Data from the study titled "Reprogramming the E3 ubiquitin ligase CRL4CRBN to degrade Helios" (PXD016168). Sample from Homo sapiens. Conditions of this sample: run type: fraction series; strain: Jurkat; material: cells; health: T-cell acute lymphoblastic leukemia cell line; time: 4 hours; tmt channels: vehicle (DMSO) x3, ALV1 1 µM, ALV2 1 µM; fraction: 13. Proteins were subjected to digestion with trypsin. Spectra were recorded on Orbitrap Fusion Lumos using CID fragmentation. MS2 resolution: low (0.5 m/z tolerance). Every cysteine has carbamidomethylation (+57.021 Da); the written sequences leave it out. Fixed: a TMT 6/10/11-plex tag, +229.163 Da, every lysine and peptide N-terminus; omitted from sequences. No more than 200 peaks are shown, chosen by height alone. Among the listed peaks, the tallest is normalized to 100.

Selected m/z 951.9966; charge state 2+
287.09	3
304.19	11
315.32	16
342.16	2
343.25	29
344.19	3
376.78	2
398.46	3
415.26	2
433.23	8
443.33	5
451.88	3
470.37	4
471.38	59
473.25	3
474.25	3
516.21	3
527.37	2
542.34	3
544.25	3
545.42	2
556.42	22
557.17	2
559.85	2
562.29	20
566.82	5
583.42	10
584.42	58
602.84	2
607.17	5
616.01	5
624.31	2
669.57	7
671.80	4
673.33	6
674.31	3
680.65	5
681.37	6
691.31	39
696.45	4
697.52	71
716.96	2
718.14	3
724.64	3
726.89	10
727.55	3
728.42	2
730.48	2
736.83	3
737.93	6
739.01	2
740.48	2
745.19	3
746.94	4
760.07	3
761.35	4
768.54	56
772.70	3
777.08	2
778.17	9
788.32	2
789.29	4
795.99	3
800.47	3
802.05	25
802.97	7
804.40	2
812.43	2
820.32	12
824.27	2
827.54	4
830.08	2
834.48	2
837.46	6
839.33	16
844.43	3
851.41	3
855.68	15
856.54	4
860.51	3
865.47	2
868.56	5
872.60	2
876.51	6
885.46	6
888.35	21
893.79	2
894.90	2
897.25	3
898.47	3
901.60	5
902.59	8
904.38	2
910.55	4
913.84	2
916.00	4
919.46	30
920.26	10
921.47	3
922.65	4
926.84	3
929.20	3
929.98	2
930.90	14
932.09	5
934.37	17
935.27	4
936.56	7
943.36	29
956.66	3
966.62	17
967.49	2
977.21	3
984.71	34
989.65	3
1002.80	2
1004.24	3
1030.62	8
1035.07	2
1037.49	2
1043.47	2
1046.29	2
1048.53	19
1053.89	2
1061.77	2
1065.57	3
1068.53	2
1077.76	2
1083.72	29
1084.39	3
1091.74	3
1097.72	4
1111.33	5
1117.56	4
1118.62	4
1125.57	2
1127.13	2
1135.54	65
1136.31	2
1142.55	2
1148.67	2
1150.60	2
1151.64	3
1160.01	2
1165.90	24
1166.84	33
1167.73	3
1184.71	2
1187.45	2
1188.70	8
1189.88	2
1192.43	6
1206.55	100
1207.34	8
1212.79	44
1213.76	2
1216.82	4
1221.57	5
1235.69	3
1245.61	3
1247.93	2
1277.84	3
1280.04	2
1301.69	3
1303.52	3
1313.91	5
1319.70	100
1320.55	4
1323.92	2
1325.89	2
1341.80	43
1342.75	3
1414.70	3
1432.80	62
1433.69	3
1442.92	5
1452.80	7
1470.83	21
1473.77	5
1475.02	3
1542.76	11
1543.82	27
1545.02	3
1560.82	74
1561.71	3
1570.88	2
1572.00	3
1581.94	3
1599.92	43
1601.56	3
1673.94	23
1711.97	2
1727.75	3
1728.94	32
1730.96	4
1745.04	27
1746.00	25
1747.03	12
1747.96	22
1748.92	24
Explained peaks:
| m/z | ion |
|---|---|
| 304.19 | y2 +ER |
| 433.23 | y3 +E |
| 562.29 | y4 +E |
| 691.31 | y5 +E |
| 820.32 | y6 +E |
| 919.46 | y7 +V |
| 1048.53 | y8 +E |
| 1135.54 | y9 +S |
| 1206.55 | y10 +A |
| 1319.70 | y11 +L |
| 1432.80 | y12 +I |
| 1560.82 | y13 +Q |
| 343.25 | b1 +I |
| 471.38 | b2 +Q |
| 584.42 | b3 +I |
| 697.52 | b4 +L |
| 768.54 | b5 +A |
| 855.68 | b6 +S |
| 984.71 | b7 +E |
| 1083.72 | b8 +V |
| 1212.79 | b9 +E |
| 1341.80 | b10 +E |
| 1470.83 | b11 +E |
| 1599.92 | b12 +E |
| 1728.94 | b13 +E |
| 415.26 | y3-H2O |
| 673.33 | y5-H2O |
| 1117.56 | y9-H2O |
| 1301.69 | y11-H2O |
| 1414.70 | y12-H2O |
| 1542.76 | y13-H2O |
| 1543.82 | y13-NH3 |
| 966.62 | b7-H2O |
| 1452.80 | b11-H2O |
| 1581.94 | b12-H2O |
| 1711.97 | b13-NH3 |
| 315.32 | a1 |
| 443.33 | a2 |
| 556.42 | a3 |
| 669.57 | a4 |
| 943.36 | precursor-H2O++ |
| 856.54 | b6 isotope |
| 920.26 | y7 isotope |
| 967.49 | b7-H2O isotope |
| 1213.76 | b9 isotope |
| 1320.55 | y11 isotope |
| 1342.75 | b10 isotope |
| 1433.69 | y12 isotope |
| 1545.02 | y13-NH3 isotope |
| 1561.71 | y13 isotope |
Proposed peptide: IQILASEVEEEEER (99%)
Modifications: only the fixed ones
Molecular formula: C78[13C]4H136N19[15N]O31
Mass error: +0.1 ppm
Explained intensity: 63%
Backbone bonds with an ion: 13 of 13
Measured neutral mass: 1901.979 Da